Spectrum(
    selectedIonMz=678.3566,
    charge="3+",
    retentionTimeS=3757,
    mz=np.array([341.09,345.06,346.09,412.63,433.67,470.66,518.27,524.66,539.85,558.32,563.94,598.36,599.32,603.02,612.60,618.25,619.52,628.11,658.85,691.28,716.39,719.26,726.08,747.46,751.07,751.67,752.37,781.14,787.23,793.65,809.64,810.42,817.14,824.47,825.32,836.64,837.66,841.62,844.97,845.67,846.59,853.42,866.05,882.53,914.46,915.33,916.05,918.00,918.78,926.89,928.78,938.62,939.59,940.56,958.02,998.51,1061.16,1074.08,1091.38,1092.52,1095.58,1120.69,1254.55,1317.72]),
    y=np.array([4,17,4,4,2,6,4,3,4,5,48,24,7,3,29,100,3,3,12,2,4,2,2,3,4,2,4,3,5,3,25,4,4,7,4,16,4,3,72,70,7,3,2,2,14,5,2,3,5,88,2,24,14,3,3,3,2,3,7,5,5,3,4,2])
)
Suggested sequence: [TMT6plex]-LAALPENPPAIDWAYY 90%
Modifications: a TMT 6/10/11-plex tag on the N-terminus
Theoretical neutral mass: 2032.0509 Da
Precursor error: -1.4 ppm
Share of listed intensity explained: 42%
Bonds covered: 9 of 15
Species: Homo sapiens
Measured neutral mass: 2032.048 Da
Termini: one end was not made by the enzyme
Order not fixed by the main ion series: L1-L4, P5-E6, P9-I11
Peak assignments:
| m/z | ion |
|---|---|
| 345.06 | y2+ |
| 998.51 | y8+ |
| 1095.58 | y9+ |
| 598.36 | b4+ |
| 824.47 | b6+ |
| 938.62 | b7+ |
| 658.85 | b11++ |
| 716.39 | b12++ |
| 809.64 | b13++ |
| 844.97 | b14++ |
| 926.89 | b15++ |
| 599.32 | b4+ iso1 |
| 825.32 | b6+ iso1 |
| 939.59 | b7+ iso1 |

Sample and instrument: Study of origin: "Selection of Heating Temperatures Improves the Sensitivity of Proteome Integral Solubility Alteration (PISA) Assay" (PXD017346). The sample analysed here came from Homo sapiens. Digestion protease: trypsin. The spectra come from Orbitrap Fusion, and fragmentation was by CID. The fragment scans are low resolution (about ±0.5 m/z).